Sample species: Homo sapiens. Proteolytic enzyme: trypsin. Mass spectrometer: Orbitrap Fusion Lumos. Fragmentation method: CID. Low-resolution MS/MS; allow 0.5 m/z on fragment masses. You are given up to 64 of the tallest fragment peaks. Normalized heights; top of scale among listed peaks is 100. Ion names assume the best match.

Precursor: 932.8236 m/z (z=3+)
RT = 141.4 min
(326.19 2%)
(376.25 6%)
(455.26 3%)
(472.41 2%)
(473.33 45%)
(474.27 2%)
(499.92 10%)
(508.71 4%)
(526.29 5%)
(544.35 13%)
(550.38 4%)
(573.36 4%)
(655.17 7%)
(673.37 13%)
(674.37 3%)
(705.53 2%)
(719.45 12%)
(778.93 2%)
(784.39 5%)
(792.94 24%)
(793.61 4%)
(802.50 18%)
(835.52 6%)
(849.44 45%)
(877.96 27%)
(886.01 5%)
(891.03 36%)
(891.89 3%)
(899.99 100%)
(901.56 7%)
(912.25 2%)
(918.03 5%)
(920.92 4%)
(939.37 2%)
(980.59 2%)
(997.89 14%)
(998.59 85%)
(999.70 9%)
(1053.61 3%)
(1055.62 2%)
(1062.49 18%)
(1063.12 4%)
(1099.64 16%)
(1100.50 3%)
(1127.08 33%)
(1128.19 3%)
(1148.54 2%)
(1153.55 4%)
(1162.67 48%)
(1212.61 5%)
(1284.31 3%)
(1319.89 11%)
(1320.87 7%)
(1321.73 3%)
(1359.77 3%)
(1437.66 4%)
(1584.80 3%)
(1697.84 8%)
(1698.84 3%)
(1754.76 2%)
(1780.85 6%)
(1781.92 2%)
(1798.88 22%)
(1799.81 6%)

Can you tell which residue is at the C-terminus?
That is lysine (K).

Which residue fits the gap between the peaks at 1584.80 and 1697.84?
The two peaks differ by 113.04; this matches leucine or isoleucine (L/I), residue mass 113.08.

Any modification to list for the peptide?
Yes, report a TMT 6/10/11-plex tag on the N-terminus and a TMT 6/10/11-plex tag on K20.

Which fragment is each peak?
376.25 (y1); 455.26 (y2-H2O); 473.33 (y2); 474.27 (y2 iso1); 499.92 (y7^2+ or b7-H2O^2+); 508.71 (b7^2+); 526.29 (y3-H2O); 544.35 (y3); 550.38 (y8^2+); 573.36 (b8^2+); 673.37 (y4); 674.37 (y4 iso1); 719.45 (b10^2+); 792.94 (b11^2+); 802.50 (y5); 849.44 (b12^2+); 891.03 (y13^2+); 899.99 (b13^2+); 901.56 (y6); 980.59 (y7-H2O); 997.89 (b15^2+); 998.59 (y7); 999.70 (y7 iso1); 1053.61 (b16-H2O^2+); 1062.49 (b16^2+); 1099.64 (y8); 1100.50 (y8 iso1); 1127.08 (b17^2+); 1153.55 (b18-H2O^2+); 1162.67 (b18^2+); 1212.61 (y9); 1359.77 (y10); 1437.66 (b10); 1584.80 (b11); 1697.84 (b12); 1698.84 (b12 iso1); 1798.88 (b13); 1799.81 (b13 iso1)

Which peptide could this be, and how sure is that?
[TMT6plex]-SYGPRPEEYEFLTPVEEAPK[TMT6plex], probability 99%

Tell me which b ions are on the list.
b7, b8, b10, b11, b12, b13, b15, b16, b17 and b18.

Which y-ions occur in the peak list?
y1, y2, y3, y4, y5, y6, y7, y8, y9, y10 and y13.